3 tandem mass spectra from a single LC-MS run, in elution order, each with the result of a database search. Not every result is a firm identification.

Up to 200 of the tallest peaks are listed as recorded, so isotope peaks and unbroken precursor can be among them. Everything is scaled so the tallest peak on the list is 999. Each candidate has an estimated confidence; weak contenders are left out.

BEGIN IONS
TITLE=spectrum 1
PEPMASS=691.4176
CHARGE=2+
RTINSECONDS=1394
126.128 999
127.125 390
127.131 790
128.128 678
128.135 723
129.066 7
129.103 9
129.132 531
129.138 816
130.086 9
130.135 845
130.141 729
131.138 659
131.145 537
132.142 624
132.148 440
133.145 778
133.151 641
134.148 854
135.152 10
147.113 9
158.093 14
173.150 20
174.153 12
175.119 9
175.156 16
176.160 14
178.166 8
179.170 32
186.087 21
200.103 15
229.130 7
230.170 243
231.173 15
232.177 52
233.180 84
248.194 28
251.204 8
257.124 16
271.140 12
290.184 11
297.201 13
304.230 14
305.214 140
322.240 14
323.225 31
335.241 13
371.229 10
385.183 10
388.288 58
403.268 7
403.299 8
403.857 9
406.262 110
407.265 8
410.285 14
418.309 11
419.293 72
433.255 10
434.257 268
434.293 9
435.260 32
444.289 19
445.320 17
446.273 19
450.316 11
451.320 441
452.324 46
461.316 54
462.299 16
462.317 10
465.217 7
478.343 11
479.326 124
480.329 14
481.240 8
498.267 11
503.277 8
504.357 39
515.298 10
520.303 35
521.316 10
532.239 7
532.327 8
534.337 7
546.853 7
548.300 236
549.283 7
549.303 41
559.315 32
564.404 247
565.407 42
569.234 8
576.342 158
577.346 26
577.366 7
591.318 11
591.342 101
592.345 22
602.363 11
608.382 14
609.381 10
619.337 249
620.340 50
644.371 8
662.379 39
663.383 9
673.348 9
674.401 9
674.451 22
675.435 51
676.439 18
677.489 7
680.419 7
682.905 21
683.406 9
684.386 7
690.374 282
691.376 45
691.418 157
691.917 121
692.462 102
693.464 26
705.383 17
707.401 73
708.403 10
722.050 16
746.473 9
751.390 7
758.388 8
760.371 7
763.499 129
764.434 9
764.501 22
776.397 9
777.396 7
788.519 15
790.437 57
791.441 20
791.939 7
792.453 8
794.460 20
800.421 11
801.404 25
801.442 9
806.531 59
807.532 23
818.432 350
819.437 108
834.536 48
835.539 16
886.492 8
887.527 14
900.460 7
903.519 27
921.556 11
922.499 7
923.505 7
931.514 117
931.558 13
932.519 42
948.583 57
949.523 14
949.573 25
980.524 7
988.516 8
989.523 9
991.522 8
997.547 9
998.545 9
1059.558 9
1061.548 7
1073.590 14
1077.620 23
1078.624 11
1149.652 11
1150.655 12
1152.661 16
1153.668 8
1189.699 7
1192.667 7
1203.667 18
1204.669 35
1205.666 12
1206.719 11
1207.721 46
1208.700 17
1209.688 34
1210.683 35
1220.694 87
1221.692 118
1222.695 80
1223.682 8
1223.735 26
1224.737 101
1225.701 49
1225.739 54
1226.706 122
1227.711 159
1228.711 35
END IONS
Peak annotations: 451.320: y1 | 564.404: y2 | 763.499: y4 | 834.536: y5 | 948.583: y6 | 434.257: b1 | 548.300: b2 | 619.337: b3 | 818.432: b5 | 931.514: b6 | 434.293: y1-NH3 | 674.451: y3-H2O | 675.435: y3-NH3 | 746.473: y4-NH3 | 931.558: y6-NH3 | 673.348: b4-NH3 | 800.421: b5-H2O | 801.404: b5-NH3 | 406.262: a1 | 520.303: a2 | 591.342: a3 | 790.437: a5 | 903.519: a6 | 682.905: prec-NH3++ | 691.418: prec++ | 158.093: NA-CO internal | 186.087: NA internal | 200.103: AQ internal | 257.124: NAA internal | 271.140: AAQ internal | 385.183: NAAQ internal | 305.214: intact tag | 126.128: reporter | 127.125: reporter | 127.131: reporter | 128.128: reporter | 128.135: reporter | 129.132: reporter | 129.138: reporter | 130.135: reporter | 130.141: reporter | 131.138: reporter | 131.145: reporter | 132.142: reporter | 132.148: reporter | 133.145: reporter | 133.151: reporter | 134.148: reporter | 135.152: reporter | 407.265: a1 isotope | 435.260: b1 isotope | 452.324: y1 isotope | 549.303: b2 isotope | 565.407: y2 isotope | 592.345: a3 isotope | 620.340: b3 isotope | 676.439: y3-NH3 isotope | 683.406: prec-NH3++ isotope | 691.917: prec++ isotope | 764.501: y4 isotope | 791.441: a5 isotope | 819.437: b5 isotope | 835.539: y5 isotope | 932.519: b6 isotope
Candidates, best first:
1. [TMTpro]-ENAAQLK[TMTpro] (low, 60%)

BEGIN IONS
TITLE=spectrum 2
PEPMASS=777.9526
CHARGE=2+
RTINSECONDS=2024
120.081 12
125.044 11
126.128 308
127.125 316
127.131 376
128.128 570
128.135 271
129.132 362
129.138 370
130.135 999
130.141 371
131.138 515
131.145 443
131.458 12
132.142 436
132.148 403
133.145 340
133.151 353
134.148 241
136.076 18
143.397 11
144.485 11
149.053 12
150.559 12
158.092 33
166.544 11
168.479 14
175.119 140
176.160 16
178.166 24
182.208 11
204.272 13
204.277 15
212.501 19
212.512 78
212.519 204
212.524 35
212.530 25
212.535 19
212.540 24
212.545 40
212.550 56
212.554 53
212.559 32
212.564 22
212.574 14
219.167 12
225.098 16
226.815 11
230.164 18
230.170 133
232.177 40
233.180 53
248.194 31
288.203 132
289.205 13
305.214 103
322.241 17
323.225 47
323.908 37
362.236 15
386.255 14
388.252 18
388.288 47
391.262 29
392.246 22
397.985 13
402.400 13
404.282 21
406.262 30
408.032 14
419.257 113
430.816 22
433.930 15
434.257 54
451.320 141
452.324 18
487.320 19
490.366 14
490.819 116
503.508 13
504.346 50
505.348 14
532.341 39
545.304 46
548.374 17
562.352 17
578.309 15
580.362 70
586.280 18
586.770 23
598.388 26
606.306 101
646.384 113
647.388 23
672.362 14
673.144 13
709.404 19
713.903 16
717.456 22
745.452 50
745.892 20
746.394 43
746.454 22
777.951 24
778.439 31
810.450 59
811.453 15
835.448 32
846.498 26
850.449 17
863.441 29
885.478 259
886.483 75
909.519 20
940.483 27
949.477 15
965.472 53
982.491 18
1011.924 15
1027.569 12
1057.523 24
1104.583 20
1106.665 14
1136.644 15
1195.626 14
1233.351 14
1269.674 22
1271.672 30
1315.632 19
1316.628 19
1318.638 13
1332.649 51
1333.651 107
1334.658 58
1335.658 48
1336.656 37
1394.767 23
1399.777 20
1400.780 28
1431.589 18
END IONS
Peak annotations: 451.320: y1 | 580.362: y2 | 709.404: y3 | 909.519: y5 | 1136.644: y7 | 419.257: b1 | 646.384: b3 | 846.498: b5 | 1104.583: b7 | 562.352: y2-H2O | 391.262: a1 | 777.951: prec++ | 305.214: intact tag | 126.128: reporter | 127.125: reporter | 127.131: reporter | 128.128: reporter | 128.135: reporter | 129.132: reporter | 129.138: reporter | 130.135: reporter | 130.141: reporter | 131.138: reporter | 131.145: reporter | 132.142: reporter | 132.148: reporter | 133.145: reporter | 133.151: reporter | 134.148: reporter | 452.324: y1 isotope | 647.388: b3 isotope
Candidates, best first:
1. [TMTpro]-NQVSLEEK[TMTpro] (very low, 30%)

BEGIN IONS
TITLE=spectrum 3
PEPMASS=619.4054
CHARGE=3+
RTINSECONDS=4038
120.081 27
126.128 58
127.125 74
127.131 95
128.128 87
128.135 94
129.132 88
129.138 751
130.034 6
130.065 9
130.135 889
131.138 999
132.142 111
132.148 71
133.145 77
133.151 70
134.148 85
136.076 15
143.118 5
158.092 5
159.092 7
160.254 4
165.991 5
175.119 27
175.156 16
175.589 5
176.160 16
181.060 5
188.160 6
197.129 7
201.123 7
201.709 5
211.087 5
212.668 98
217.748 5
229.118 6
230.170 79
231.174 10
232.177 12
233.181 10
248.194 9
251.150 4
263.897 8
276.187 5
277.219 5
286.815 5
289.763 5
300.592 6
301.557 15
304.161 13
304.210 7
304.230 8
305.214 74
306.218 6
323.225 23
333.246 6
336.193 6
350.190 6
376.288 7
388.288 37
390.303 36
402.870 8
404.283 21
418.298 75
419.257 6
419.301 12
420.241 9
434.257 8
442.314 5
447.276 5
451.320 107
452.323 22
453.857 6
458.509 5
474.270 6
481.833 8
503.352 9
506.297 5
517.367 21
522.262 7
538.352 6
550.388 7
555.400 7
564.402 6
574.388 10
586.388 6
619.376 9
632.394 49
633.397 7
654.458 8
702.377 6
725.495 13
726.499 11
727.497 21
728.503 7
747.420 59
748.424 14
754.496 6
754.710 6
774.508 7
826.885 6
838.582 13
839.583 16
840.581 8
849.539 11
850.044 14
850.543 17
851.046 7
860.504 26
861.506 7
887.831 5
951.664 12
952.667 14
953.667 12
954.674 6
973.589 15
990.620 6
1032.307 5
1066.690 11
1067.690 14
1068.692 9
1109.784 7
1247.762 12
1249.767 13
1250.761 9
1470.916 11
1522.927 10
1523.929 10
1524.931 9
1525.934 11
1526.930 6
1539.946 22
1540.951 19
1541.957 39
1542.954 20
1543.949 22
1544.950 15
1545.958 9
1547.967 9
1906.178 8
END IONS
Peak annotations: 451.320: y1 | 442.314: y2++ | 1109.784: y4 | 555.400: y4++ | 418.298: b1 | 517.367: b2 | 632.394: b3 | 747.420: b4 | 860.504: b5 | 973.589: b6 | 390.303: a1 | 774.508: DILK[TMTpro] internal | 305.214: intact tag | 126.128: reporter | 127.125: reporter | 127.131: reporter | 128.128: reporter | 128.135: reporter | 129.132: reporter | 129.138: reporter | 130.135: reporter | 131.138: reporter | 132.142: reporter | 132.148: reporter | 133.145: reporter | 133.151: reporter | 134.148: reporter | 306.218: intact tag isotope | 419.301: b1 isotope | 452.323: y1 isotope | 633.397: b3 isotope | 748.424: b4 isotope | 861.506: b5 isotope
Candidates, best first:
1. [TMTpro]-LVDDILK[TMTpro]K[TMTpro] (high, 95%)

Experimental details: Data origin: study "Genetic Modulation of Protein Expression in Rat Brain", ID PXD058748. Taxonomy: Rattus norvegicus. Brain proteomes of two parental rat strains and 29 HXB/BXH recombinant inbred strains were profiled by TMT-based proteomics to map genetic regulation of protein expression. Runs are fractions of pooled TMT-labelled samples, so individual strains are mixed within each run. Enzyme: trypsin. These are HCD spectra acquired on Orbitrap Fusion.